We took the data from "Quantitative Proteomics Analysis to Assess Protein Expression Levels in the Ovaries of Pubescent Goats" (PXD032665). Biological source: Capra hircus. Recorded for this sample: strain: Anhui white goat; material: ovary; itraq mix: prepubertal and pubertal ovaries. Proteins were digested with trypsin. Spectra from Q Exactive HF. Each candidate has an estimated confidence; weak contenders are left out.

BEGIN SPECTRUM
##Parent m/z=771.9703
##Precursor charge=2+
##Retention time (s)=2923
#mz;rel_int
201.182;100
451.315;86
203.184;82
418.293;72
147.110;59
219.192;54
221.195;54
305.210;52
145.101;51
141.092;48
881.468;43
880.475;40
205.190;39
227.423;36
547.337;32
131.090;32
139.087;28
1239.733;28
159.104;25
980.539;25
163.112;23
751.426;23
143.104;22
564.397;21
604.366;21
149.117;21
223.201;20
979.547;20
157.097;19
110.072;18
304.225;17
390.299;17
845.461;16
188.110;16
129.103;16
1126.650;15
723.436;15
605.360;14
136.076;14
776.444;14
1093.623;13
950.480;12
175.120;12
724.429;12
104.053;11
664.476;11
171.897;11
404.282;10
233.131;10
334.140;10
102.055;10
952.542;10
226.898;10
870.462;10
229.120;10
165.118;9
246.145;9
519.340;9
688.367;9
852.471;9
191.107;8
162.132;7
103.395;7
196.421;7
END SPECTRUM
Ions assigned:
ion	m/z
y1	451.315
b1	418.293
intact tag	305.210
b5	880.475
b2	547.337
b4	751.426
y2	564.397
b3	604.366
b6	979.547
a1	390.299
a4	723.436
internal EGF	334.140
immonium E	102.055
a2	519.340
a5	852.471
Top hit: [iTRAQ8plex]-IEGFEVLK[iTRAQ8plex], 0.99
Theoretical neutral mass: 1541.9279 Da
Intensity explained: 28%
Cleavages seen: 7 of 7
Observed mass: 1541.926 Da
Order taken from the database: none